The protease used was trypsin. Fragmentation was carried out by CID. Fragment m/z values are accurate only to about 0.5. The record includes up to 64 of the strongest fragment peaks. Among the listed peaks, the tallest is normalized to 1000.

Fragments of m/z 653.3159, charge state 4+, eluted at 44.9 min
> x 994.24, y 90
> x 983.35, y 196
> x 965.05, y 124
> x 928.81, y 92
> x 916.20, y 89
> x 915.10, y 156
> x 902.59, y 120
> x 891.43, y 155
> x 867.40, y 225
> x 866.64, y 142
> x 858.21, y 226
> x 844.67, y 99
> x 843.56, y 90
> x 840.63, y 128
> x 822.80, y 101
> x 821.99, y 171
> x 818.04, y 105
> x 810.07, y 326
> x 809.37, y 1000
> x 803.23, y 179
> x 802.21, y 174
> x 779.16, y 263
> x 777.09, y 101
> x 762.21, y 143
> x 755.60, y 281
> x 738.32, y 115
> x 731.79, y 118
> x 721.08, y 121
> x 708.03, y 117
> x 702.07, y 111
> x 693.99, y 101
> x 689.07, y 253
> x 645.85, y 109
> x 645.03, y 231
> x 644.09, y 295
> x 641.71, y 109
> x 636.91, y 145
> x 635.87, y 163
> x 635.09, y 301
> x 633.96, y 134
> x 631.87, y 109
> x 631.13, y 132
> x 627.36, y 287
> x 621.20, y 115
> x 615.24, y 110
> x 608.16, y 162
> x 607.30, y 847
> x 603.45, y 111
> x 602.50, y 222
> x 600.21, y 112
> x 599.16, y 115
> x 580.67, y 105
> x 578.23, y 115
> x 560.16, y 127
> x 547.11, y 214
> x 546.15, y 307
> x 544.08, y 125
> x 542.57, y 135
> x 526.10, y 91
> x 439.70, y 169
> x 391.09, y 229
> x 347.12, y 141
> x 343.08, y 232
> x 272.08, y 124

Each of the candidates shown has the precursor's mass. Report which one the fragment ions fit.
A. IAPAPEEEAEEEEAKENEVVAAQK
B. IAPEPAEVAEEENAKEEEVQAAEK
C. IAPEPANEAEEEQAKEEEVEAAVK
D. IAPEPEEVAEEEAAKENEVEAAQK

The answer is B.

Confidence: 99%
Peak assignments: 347.12: y(3) | 546.15: y(5) | 627.36: y(6)-H2O | 635.09: y(17)+++ | 809.37: y(22)+++ | 902.59: y(16)++ | 983.35: b(18)++